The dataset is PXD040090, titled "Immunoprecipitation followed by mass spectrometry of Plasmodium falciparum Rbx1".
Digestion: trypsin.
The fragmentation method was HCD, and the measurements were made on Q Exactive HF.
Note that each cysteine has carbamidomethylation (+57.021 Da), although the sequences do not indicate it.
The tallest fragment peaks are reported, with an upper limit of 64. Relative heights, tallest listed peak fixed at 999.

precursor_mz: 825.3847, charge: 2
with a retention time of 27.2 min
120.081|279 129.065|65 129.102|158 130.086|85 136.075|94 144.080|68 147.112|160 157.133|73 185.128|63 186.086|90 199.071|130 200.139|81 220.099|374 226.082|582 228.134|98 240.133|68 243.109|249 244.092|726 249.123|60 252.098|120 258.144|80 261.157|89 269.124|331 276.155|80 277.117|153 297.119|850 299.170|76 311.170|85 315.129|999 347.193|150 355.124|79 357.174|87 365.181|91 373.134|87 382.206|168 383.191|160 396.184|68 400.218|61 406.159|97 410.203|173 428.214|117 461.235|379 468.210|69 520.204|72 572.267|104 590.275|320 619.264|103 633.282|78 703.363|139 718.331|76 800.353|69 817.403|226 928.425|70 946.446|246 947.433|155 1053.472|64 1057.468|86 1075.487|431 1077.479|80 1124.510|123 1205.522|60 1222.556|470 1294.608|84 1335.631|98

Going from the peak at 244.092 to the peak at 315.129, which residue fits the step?
They sit 71.037 apart, and that matches alanine (A) (residue mass 71.037).

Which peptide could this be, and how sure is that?
ENALFEENIENAEK [almost certain, 99%]

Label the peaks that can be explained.
315.129 is b3, 297.119 is b3-H2O, 244.092 is b2, 226.082 is b2-H2O, 1222.556 is y10, 1075.487 is y9, 461.235 is y4, 590.275 is y5, 120.081 is imm(F), 946.446 is y8, 817.403 is y7, 410.203 is b4-H2O, 147.112 is y1, 129.102 is y1-H2O, 277.117 is int. FE, 347.193 is y3, 703.363 is y6, 428.214 is b4, 572.267 is y5-H2O, 228.134 is int. NI, 1335.631 is y11, 406.159 is int. FEE, 186.086 is int. NA, 261.157 is int. LF, 373.134 is int. EEN, 357.174 is int. ENI, 1057.468 is y9-H2O, 130.086 is y1-NH3, 200.139 is int. NI-CO, 276.155 is y2, 258.144 is y2-H2O, 355.124 is int. EEN-H2O, 299.170 is int. NAL, 157.133 is int. AL-CO, 520.204 is int. FEEN, 185.128 is int. AL, 400.218 is a4, 1205.522 is y10-NH3, 249.123 is int. FE-CO

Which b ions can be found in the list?
b2, b3 and b4.

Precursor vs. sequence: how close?
The calculated value is m/z 825.3863, and the resulting error is -1.9 ppm.

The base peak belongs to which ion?
For m/z 315.129, the assignment is b3: the first 3 residues (ENA), charge 1+.

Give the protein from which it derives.
Conserved oligomeric Golgi complex subunit 3, putative (PF3D7_1335700, Q8IDX3), residues 829 to 842.